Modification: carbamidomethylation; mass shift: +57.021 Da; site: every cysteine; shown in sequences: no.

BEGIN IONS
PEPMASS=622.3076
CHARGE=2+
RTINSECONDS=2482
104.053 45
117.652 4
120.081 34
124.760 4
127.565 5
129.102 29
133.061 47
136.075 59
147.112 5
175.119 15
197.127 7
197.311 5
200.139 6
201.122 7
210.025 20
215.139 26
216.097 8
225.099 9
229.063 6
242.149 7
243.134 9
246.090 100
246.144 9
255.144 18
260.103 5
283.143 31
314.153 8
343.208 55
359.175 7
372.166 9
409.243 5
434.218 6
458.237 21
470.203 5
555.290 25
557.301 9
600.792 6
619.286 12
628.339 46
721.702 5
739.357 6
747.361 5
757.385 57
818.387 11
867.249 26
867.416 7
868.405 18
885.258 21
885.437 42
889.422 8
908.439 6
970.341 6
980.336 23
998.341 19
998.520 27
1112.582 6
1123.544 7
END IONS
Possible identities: {"MNIQEAVDAPR": 0.99}
Elemental formula: C51H86N16O18S
Theoretical neutral mass: 1242.6027 Da
Explained intensity: 48%
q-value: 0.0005
Order not shown by the fragments: A9-P10
What each peak is: 175.12 y1, 343.21 y3, 458.24 y4, 557.30 y5, 628.34 y6, 757.39 y7, 885.44 y8, 998.52 y9, 1112.58 y10, 246.09 b2, 359.18 b3, 255.14 y2-NH3, 867.42 y8-H2O, 868.41 y8-NH3, 434.22 y8-H2O++, 229.06 b2-NH3, 470.20 b4-NH3, 242.15 int IQ, 104.05 imm(M)

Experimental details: The peptides result from digestion with trypsin. Acquisition was done on Q Exactive.